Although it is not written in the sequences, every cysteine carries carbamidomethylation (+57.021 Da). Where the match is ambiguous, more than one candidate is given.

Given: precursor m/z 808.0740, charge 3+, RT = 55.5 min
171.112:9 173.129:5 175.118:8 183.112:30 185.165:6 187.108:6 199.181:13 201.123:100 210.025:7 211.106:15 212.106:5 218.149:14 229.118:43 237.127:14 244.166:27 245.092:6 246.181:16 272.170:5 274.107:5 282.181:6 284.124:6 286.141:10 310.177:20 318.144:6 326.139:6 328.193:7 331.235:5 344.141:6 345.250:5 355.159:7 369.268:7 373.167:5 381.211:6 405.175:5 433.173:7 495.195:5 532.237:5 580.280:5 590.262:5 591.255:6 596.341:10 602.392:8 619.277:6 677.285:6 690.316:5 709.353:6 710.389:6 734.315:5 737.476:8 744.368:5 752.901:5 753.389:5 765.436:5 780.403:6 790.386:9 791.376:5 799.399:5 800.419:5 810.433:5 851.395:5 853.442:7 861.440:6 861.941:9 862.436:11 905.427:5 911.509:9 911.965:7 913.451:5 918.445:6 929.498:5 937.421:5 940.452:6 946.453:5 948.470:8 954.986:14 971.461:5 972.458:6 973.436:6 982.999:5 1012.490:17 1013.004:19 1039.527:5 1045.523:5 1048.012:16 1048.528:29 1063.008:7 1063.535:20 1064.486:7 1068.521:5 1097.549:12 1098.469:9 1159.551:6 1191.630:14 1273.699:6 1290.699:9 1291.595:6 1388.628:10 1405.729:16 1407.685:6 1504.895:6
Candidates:
- EVVADSVW(+31.99)VDVKDSCVGSLVVK - 90%
Molecular formula: C105H172N26O37S
Theoretical neutral mass: 2421.2097 Da
Share of listed intensity explained: 44%
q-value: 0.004
Protein: Complement C3 (C3, P01024)
Observed mass: 2421.200 Da
Fragment ions: 173.129: y3++; 201.123: a2; 211.106: b2-H2O; 229.118: b2; 246.181: y2; 286.141: VAD internal; 310.177: b3-H2O; 328.193: b3; 345.250: y3; 373.167: VADS internal; 381.211: b4-H2O; 405.175: SVW(+31.99) internal; 433.173: W(+31.99)VD internal; 532.237: VW(+31.99)VD internal; 602.392: y6; 752.901: y14++; 853.442: y15-NH3++; 861.941: y15++; 862.436: y15++ isotope; 954.986: y17++; 1012.490: y18++; 1039.527: y19-NH3++; 1045.523: y10-H2O; 1048.012: y19++; 1063.535: y10; 1097.549: y20++; 1191.630: y11; 1273.699: y12-NH3; 1290.699: y12; 1405.729: y13

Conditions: Organism(s): Homo sapiens. Sample conditions: material: cord blood plasma. Protease used: trypsin. Mass spectrometer: Orbitrap Fusion Lumos. Fragmentation method: HCD.